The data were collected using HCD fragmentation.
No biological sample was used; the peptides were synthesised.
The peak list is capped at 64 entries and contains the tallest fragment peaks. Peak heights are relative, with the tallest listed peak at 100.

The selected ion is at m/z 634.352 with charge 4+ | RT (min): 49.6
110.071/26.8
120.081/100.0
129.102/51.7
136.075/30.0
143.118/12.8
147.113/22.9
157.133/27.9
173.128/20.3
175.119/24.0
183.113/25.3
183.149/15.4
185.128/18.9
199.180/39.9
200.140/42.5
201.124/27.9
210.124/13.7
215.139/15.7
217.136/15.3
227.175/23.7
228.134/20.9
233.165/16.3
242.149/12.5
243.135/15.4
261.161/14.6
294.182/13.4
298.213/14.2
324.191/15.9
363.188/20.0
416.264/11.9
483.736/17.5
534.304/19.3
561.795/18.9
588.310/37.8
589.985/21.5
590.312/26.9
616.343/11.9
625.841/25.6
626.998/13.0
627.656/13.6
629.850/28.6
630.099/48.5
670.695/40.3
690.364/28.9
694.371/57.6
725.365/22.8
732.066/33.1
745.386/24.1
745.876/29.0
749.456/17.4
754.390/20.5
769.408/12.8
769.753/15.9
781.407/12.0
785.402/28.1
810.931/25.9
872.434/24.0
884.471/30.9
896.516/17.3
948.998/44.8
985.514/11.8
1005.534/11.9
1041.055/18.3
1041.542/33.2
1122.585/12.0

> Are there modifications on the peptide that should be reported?
Modifications to report: none.

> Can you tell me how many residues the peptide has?
22 residues in total.

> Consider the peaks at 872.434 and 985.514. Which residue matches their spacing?
Subtraction gives 113.080, which matches the residue mass of leucine or isoleucine (L/I) (113.084).

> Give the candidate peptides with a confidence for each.
* QVLLALEFLQEKHLFHGDVAAR (firm)

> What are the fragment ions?
110.071 [imm. H], 120.081 [imm. F], 157.133 [internal LA-28], 175.119 [y1], 185.128 [internal LA], 199.180 [internal LL-28], 200.140 [a2], 210.124 [b2-18], 215.139 [internal LE-28], 227.175 [internal LL], 228.134 [b2], 233.165 [internal FL-28], 242.149 [internal LQ], 243.135 [internal LE], 261.161 [internal FL], 298.213 [internal LLA], 324.191 [b3-17], 363.188 [y7^2+], 416.264 [y4], 561.795 [y10^2+], 588.310 [y6], 589.985 [y15^3+], 625.841 [y11^2+], 629.850 [precursor-18^4+], 630.099 [precursor-17^4+], 670.695 [y17^3+], 690.364 [y12^2+], 694.371 [y18^3+], 725.365 [y7], 732.066 [y19^3+], 745.386 [y13-18^2+], 745.876 [y13-17^2+], 749.456 [b7-18], 754.390 [y13^2+], 769.753 [y20^3+], 810.931 [y14^2+], 872.434 [y8], 884.471 [y15^2+], 896.516 [b8-18], 948.998 [y16^2+], 985.514 [y9], 1005.534 [y17^2+], 1041.055 [y18^2+], 1122.585 [y10]

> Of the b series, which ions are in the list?
b2.

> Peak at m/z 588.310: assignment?
m/z 588.310: y6, the last 6 residues (GDVAAR), charge 1+.

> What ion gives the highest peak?
For m/z 120.081, the assignment is imm. F: the immonium ion of phenylalanine.

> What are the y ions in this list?
y1, y4, y6, y7, y8, y9, y10, y11, y12, y13, y14, y15, y16, y17, y18, y19 and y20.